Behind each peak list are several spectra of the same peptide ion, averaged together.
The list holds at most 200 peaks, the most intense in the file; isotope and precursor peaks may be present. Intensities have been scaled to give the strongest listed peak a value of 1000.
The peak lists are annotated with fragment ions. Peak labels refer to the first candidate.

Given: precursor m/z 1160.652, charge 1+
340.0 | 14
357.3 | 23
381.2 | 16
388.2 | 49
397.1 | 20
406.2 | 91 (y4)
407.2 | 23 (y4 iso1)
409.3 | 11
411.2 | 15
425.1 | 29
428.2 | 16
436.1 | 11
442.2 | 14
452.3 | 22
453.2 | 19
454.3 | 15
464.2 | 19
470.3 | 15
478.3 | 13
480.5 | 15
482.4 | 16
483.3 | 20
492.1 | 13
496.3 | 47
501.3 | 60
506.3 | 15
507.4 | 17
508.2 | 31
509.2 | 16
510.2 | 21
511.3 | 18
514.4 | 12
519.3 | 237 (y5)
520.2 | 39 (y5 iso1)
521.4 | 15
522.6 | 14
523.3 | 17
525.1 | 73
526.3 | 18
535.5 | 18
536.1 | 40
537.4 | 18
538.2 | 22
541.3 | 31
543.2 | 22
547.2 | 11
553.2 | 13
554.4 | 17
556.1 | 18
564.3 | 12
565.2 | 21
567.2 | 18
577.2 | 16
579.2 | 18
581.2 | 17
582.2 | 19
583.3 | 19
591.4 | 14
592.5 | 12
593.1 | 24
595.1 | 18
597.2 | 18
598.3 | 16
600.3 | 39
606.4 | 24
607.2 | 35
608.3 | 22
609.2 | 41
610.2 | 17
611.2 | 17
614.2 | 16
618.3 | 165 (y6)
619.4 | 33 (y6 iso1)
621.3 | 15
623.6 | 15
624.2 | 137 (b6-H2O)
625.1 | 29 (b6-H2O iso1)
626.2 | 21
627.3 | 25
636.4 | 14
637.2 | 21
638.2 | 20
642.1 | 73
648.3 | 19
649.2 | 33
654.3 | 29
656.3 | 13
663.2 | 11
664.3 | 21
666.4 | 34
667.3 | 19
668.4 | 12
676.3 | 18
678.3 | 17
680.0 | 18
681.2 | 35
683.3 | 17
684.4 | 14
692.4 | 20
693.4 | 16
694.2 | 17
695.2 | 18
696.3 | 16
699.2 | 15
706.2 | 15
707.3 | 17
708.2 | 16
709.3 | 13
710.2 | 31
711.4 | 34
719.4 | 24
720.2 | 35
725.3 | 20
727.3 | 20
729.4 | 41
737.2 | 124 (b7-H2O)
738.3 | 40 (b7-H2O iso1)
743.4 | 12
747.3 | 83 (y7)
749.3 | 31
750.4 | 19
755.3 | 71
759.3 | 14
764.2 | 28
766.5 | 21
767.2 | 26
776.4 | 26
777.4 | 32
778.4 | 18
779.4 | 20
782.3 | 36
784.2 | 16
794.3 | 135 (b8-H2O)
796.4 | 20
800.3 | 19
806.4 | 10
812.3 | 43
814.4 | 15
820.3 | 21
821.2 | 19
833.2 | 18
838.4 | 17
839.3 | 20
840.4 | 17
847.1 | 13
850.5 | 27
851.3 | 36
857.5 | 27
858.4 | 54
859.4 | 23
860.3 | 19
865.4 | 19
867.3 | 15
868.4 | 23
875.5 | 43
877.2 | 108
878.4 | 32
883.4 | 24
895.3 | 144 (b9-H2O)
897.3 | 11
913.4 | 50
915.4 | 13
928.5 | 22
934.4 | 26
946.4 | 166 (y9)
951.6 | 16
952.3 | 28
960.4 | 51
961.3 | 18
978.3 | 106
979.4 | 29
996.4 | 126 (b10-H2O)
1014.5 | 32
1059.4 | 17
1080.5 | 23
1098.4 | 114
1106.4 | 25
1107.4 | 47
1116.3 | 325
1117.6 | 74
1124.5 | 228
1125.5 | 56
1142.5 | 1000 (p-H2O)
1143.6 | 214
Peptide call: TLAQEVLGTTK - 99%
Modifications: none
Formula: C50H89N13O18
Share of listed intensity explained: 35%
Cleavages seen: 5 of 10
Protein: Lysine--tRNA ligase, heat inducible (lysU, P0A8N5)
Location: 300-310
Organism: Escherichia coli

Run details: Sample from Escherichia coli. The experiment used CID for fragmentation. MS2 resolution: low (0.5 m/z tolerance).